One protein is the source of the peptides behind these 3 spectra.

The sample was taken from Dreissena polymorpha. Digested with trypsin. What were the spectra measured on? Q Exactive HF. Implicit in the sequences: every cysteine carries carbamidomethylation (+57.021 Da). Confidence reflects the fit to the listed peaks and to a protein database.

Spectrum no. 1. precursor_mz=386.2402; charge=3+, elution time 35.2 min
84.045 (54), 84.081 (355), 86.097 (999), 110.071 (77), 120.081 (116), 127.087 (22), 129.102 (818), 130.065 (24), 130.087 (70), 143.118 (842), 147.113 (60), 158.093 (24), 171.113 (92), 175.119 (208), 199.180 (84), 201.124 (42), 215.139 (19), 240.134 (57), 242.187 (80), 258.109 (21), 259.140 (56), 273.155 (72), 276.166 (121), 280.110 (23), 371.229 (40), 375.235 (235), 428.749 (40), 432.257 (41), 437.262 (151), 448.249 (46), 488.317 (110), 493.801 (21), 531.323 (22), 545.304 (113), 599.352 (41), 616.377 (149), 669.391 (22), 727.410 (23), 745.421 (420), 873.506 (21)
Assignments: y_1 +R at 175.12, y_2 +T at 276.17, y_3 +V at 375.24, y_4 +I at 488.32, y_5 +Q at 616.38, y_6 +E at 745.42, y_7 2+ +K at 437.26, y_8 2+ +L at 493.80, b_2 +GI at 171.11, b_6 at 669.39, y_1-NH3 at 158.09, y_2-NH3 at 259.14, y_5-NH3 at 599.35, y_6-H2O at 727.41, y_7-NH3 2+ at 428.75, a_2 at 143.12, internal-VT at 201.12, internal-LK at 242.19, internal-EQ at 258.11, internal-LKE at 371.23, E-H2O immonium at 84.05, K-NH3 immonium at 84.08, L/I immonium at 86.10
Proposed sequence: GILKEQIVTR
Match confidence: confident, 99%

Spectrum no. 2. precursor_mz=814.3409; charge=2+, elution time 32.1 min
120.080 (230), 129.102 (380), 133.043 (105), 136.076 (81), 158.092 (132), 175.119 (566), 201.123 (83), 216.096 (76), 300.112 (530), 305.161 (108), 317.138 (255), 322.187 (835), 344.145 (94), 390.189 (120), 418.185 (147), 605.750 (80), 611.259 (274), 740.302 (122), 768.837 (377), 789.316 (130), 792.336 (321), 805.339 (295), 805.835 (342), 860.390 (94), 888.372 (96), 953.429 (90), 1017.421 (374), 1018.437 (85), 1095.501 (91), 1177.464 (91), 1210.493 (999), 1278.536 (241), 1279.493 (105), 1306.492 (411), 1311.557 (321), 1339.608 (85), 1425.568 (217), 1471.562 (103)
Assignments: y_1 +R at 175.12, y_2 +F at 322.19, y_4 +CE at 611.26, y_5 +E at 740.30, y_9 at 1210.49, y_9 2+ at 605.75, b_2 +CR at 317.14, b_3 +T at 418.19, b_6 +PCN at 789.32, b_7 +V at 888.37, b_8 +E at 1017.42, b_10 +CE at 1306.49, y_1-NH3 at 158.09, y_2-NH3 at 305.16, b_2-NH3 at 300.11, a_1 at 133.04, a_3 at 390.19, a_7 at 860.39, prec-H2O 2+ at 805.34, prec-NH3 2+ at 805.84, F immonium at 120.08
Proposed sequence: CRTPCNVECEFR
Match confidence: confident, 99%

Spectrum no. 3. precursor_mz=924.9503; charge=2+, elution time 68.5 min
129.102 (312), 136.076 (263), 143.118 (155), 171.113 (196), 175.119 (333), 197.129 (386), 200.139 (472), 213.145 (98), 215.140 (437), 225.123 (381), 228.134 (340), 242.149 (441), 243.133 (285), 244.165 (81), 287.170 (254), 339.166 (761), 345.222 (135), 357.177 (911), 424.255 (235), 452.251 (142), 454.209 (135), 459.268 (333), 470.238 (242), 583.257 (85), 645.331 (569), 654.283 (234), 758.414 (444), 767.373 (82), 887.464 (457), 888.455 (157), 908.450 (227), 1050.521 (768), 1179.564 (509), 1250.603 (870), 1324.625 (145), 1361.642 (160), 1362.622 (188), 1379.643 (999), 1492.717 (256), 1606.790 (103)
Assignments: y_1 +R at 175.12, y_3 +GI at 345.22, y_4 +N at 459.27, y_6 +GE at 645.33, y_7 +I at 758.41, y_8 +E at 887.46, y_9 +Y at 1050.52, y_10 +E at 1179.56, y_11 +A at 1250.60, y_12 +E at 1379.64, y_13 +I at 1492.72, b_2 +EI at 243.13, b_3 +N at 357.18, y_12-H2O at 1361.64, y_12-NH3 at 1362.62, b_2-H2O at 225.12, b_3-H2O at 339.17, b_4-H2O at 452.25, a_2 at 215.14, internal-IG-CO at 143.12, internal-IG at 171.11, internal-IN-CO at 200.14, internal-IN at 228.13, Y immonium at 136.08
Proposed sequence: EINIEAEYEIGENGIR
Match confidence: confident, 99%

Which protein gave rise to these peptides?
Integrin alpha-2 domain-containing protein (DPMN_058602, A0A9D4C2H5).

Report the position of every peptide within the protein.
EINIEAEYEIGENGIR (467-482), CRTPCNVECEFR (757-768), GILKEQIVTR (865-874).

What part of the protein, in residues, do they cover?
The coverage comes to 38 of 972 residues, or 4%.